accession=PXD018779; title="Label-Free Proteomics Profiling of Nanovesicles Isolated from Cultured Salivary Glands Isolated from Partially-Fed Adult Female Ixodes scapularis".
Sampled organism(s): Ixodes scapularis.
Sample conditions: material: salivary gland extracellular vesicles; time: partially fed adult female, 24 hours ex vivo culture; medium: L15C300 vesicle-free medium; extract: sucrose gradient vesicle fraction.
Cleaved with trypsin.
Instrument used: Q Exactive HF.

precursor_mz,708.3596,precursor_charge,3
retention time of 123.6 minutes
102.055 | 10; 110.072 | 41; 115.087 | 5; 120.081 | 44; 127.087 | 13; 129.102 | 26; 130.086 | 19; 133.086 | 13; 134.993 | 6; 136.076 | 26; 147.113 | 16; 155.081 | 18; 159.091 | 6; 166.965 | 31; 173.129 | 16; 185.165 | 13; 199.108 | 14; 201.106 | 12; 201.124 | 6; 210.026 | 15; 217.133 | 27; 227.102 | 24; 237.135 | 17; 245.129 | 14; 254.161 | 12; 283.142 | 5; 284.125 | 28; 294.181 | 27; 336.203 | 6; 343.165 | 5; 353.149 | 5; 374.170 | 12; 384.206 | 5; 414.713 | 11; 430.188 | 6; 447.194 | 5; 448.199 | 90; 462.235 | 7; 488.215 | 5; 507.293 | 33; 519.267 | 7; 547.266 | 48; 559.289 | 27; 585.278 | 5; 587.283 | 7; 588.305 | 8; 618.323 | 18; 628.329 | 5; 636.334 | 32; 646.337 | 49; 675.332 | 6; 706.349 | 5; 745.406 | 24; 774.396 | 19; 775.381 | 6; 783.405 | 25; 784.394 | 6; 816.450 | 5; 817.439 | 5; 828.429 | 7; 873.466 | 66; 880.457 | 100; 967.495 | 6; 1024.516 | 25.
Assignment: YFHVVVAGPEGSPFEGGVFK
Est. probability: 99%
Elemental formula: C102H143N23O27; Monoisotopic mass: 2122.0524 Da; Precursor error: +2.2 ppm; Protein: Ubiquitin protein ligase, putative (8053243, B7PKK7); Residues: 34-53; Taxon: Ixodes scapularis; Measured neutral mass: 2122.057 Da; Residues the ladder does not order: Y1-H3, P9-E10, G16-V18
Peak labels:
147.113,y1+ +K
294.181,y2+ +F
507.293,y5+ +GGV
636.334,y6+ +E
783.405,y7+ +F
880.457,y8+ +P
967.495,y9+ +S
1024.516,y10+ +G
448.199,b3+ +YFH
547.266,b4+ +V
646.337,b5+ +V
745.406,b6+ +V
816.450,b7+ +A
873.466,b8+ +G
129.102,y1-H2O+
130.086,y1-NH3+
618.323,y6-H2O+
430.188,b3-H2O+
628.329,b5-H2O+
283.142,a2+
127.087,internal-GP-CO
155.081,internal-GP
199.108,internal-PE-CO
217.133,internal-PF-CO
227.102,internal-PE
237.135,internal-HV
245.129,internal-PF
284.125,internal-GPE
336.203,internal-HVV
374.170,internal-PFE
384.206,internal-FHV
488.215,internal-PFEGG
587.283,internal-PFEGGV
102.055,E immonium
110.072,H immonium
120.081,F immonium
136.076,Y immonium